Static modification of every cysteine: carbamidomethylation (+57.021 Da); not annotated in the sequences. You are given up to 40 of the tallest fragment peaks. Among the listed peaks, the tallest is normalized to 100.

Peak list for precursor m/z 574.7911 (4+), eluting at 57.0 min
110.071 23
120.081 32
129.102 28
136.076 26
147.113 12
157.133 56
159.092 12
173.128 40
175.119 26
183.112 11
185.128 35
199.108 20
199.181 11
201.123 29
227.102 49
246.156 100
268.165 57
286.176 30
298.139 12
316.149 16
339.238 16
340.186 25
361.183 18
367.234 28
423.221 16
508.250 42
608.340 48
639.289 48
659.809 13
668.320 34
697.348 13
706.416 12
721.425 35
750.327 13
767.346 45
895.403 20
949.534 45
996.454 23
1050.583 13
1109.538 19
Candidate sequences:
  QQ[Deamidated]YRALTVPELTQQMFDAR (low)
  QQYRALTVPELTQQMFDAR with an M+1 precursor (low)
  Q[Deamidated]QYRALTVPELTQQMFDAR (very low)
Species: Homo sapiens | Measured neutral mass: 2295.135 Da
Fragment annotation under the best match: 120.081 = imm(F), 136.076 = imm(Y), 157.133 = AL-CO internal, 173.128 = TV-CO internal, 175.119 = y1, 183.112 = TV-H2O internal, 185.128 = AL internal, 199.108 = PE-CO internal, 201.123 = TV internal, 227.102 = PE internal, 246.156 = y2, 268.165 = ALT-H2O internal, 286.176 = ALT internal, 340.186 = PEL internal, 361.183 = y3, 508.250 = y4, 639.289 = y5, 659.809 = y11-NH3 2+, 668.320 = y11 2+, 697.348 = PELTQQ internal, 750.327 = y6-NH3, 767.346 = y6, 895.403 = y7, 996.454 = y8, 1109.538 = y9

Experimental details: Sample from Homo sapiens. Fragmentation mode: HCD.